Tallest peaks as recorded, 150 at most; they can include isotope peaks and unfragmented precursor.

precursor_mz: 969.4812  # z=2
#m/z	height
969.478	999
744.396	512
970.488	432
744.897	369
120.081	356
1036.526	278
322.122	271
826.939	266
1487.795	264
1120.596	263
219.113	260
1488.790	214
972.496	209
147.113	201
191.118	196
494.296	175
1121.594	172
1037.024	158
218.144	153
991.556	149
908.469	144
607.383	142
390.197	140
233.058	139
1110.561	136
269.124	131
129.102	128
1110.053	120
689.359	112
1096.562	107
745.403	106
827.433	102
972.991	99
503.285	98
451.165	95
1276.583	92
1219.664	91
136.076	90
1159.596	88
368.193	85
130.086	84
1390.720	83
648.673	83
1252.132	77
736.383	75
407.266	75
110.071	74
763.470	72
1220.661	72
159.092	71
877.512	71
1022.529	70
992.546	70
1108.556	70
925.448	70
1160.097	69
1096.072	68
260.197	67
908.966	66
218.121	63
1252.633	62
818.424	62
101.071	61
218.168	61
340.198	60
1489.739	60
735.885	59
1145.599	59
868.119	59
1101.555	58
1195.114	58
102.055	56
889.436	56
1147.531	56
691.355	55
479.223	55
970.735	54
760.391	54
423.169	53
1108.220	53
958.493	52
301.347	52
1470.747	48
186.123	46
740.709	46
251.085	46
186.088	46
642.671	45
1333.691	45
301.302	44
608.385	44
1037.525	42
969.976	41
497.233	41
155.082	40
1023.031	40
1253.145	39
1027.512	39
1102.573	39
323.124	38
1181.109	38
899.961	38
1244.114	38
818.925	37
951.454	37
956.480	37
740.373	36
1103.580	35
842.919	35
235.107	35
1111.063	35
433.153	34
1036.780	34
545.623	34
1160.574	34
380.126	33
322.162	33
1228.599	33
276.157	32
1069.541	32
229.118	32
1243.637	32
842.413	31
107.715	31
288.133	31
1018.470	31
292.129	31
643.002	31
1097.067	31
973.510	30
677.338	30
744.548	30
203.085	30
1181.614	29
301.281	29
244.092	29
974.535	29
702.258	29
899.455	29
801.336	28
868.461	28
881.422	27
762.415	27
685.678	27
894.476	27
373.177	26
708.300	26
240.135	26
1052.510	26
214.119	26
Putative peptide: AFCEPGNVENNGVLSFIK (90%)
Modifications: none | Molecular formula: C86H132N22O27S | Calculated monoisotopic mass: 1936.9353 Da | From protein: Tyrosine--tRNA ligase, cytoplasmic (Yars1, Q91WQ3)
Ion assignments:
969.478: precursor(2+)
744.396: y14(2+)
744.897: y14(2+) iso1
120.081: imm(F)
322.122: b3
1487.795: y14
1120.596: y10
219.113: b2
1488.790: y14 iso1
147.113: y1
191.118: a2
494.296: y4
1121.594: y10 iso1
991.556: y9
607.383: y5
233.058: internal CE
269.124: internal PGN
129.102: y1-H2O
745.403: y14(2+) iso2
451.165: b4
1219.664: y11
368.193: internal PGNV
130.086: y1-NH3
1390.720: y13
736.383: y14-NH3(2+) iso1
407.266: y3
763.470: y7
1220.661: y11 iso1
877.512: y8
925.448: y17-NH3(2+)
260.197: y2
735.885: y14-NH3(2+)
102.055: imm(E)
423.169: a4
1470.747: y14-NH3
186.123: internal NV-CO
251.085: internal FC
608.385: y5 iso1
969.976: precursor(2+) iso1
497.233: internal PGNVE
155.082: internal PG
323.124: b3 iso1
235.107: internal SF
433.153: b4-H2O
380.126: internal FCE
229.118: internal VE
244.092: internal EN
974.535: y9-NH3
702.258: b7-NH3
214.119: internal NV
Another precursor seems to contribute: QLAAARGQRLEESLEYQQFVANVEEEEAWINEK, 4+, precursor 970.24. Ions: y2 276.157, y3 390.197, y4 503.285, y5 689.359, y7 889.436, y9 1147.531

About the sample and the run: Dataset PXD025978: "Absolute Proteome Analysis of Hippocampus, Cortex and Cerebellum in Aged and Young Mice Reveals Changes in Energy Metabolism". The sample material stems from Mus musculus. Proteolysis: trypsin. Instrument = Q Exactive HF; fragmentation = HCD.